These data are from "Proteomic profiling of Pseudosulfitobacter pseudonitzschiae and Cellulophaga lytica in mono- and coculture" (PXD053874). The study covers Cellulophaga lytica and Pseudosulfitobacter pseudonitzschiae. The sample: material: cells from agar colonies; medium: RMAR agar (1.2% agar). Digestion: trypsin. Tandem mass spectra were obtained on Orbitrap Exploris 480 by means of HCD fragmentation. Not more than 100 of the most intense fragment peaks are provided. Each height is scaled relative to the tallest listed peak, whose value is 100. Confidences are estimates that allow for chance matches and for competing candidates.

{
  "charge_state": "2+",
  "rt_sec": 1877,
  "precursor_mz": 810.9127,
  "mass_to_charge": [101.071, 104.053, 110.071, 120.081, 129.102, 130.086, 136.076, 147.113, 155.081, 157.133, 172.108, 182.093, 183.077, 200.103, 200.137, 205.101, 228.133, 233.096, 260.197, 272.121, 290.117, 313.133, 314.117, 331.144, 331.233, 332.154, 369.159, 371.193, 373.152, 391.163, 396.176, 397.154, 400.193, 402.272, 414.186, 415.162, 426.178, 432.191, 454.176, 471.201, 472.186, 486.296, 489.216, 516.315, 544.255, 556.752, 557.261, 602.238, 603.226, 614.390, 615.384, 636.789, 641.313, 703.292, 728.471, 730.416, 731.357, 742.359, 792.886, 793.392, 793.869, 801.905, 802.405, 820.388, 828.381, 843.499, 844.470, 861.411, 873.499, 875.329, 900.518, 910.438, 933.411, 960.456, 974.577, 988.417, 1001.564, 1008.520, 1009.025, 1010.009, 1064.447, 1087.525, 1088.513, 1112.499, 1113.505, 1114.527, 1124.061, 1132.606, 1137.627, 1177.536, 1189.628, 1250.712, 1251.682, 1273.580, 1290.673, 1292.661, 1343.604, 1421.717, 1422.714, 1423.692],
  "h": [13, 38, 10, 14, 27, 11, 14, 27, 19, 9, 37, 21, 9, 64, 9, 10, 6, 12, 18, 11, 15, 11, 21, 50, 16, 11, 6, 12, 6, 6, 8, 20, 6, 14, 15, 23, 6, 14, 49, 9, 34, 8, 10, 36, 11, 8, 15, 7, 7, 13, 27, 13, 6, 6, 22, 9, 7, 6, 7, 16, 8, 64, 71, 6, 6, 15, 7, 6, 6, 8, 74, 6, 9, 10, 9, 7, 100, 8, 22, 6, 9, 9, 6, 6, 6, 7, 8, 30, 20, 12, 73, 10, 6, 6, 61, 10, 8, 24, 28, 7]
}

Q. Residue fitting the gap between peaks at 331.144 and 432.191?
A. Observed 101.047, residue mass 101.048, matched to threonine (T).

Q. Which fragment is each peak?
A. 147.113 -> y1; 260.197 -> y2; 331.233 -> y3; 402.272 -> y4; 516.315 -> y5; 615.384 -> y6; 728.471 -> y7; 843.499 -> y8; 900.518 -> y9; 1001.564 -> y10; 1132.606 -> y11; 1189.628 -> y12; 1290.673 -> y13; 1421.717 -> y14; 200.103 -> b2; 331.144 -> b3; 432.191 -> b4; 489.216 -> b5; 129.102 -> y1-H2O; 130.086 -> y1-NH3; 182.093 -> b2-H2O; 183.077 -> b2-NH3; 313.133 -> b3-H2O; 314.117 -> b3-NH3; 414.186 -> b4-H2O; 415.162 -> b4-NH3; 471.201 -> b5-H2O; 472.186 -> b5-NH3; 602.238 -> b6-H2O; 603.226 -> b6-NH3; 703.292 -> b7-H2O; 988.417 -> b10-H2O; 1343.604 -> b14-H2O; 101.071 -> a1; 172.108 -> a2; 801.905 -> p-H2O 2+; 205.101 -> internal-MT-CO; 233.096 -> internal-MT; 290.117 -> internal-MTG; 391.163 -> internal-TGMT; 104.053 -> Imm-M; 802.405 -> p-H2O 2+ isotope; 1422.714 -> y14 isotope

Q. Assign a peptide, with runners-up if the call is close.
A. QAMTGMTGDIVNAAIK [99%]